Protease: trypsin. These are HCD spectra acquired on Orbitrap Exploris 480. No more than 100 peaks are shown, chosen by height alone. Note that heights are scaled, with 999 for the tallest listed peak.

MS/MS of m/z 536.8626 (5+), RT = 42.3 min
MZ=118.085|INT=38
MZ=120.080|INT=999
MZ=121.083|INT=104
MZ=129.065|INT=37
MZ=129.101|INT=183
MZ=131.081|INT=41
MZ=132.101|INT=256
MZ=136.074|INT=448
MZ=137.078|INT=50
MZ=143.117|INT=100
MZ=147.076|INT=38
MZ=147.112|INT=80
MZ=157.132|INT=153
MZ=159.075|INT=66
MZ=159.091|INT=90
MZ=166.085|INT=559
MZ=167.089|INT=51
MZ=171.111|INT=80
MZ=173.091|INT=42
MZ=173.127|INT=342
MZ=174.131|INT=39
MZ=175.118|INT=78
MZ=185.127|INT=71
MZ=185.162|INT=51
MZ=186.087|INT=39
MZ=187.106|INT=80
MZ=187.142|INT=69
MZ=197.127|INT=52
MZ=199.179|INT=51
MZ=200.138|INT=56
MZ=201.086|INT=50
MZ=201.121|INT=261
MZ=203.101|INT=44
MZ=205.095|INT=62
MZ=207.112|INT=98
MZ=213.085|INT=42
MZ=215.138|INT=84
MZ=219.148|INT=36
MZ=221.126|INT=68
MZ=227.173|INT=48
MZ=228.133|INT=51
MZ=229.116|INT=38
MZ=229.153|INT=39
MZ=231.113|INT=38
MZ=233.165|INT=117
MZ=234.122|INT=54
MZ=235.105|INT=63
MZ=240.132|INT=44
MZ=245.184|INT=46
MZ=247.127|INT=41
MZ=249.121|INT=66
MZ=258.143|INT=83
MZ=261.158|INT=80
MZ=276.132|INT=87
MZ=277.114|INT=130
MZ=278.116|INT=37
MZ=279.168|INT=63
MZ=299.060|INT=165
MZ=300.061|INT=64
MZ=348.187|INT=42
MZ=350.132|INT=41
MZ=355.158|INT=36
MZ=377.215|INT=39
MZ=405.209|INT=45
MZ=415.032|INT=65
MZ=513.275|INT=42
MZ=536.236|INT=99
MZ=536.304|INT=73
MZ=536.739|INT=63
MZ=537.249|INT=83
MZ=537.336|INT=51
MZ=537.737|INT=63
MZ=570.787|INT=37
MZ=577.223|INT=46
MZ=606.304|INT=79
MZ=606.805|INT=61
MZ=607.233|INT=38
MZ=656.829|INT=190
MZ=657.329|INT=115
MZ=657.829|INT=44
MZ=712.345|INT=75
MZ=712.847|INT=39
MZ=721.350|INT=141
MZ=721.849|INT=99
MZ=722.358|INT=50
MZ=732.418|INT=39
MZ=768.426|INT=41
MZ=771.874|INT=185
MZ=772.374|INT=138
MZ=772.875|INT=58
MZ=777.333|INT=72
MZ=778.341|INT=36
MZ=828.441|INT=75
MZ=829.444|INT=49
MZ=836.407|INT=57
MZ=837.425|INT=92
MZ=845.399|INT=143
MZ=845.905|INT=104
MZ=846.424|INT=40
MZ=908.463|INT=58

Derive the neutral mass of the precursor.
Computed: 2679.277 Da. Method: (m/z − 1.00728) × 5.

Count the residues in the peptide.
It has 23 residues.

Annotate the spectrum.
175.118 -> y(1)+ +R, 513.275 -> y(8)++, 570.787 -> y(9)++ +D, 606.304 -> y(10)++ +A, 656.829 -> y(11)++ +T, 721.350 -> y(12)++ +E, 771.874 -> y(13)++ +T, 845.399 -> y(14)++ +F, 350.132 -> b(3)+ +EGY, 607.233 -> b(5)+ +EQ, 712.345 -> y(12)-H2O++, 836.407 -> y(14)-H2O++, 159.075 -> a(2)+, 120.080 -> immonium F, 136.074 -> immonium Y, 121.083 -> immonium F isotope, 137.078 -> immonium Y isotope, 606.805 -> y(10)++ isotope, 657.329 -> y(11)++ isotope, 657.829 -> y(11)++ 2nd isotope, 712.847 -> y(12)-H2O++ isotope, 721.849 -> y(12)++ isotope, 772.374 -> y(13)++ isotope, 772.875 -> y(13)++ 2nd isotope, 845.905 -> y(14)++ isotope

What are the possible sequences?
EGYEQISAIFTETADQEKEHAKR - 99%

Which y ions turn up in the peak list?
y1, y8, y9, y10, y11, y12, y13 and y14.

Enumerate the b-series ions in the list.
b3 and b5.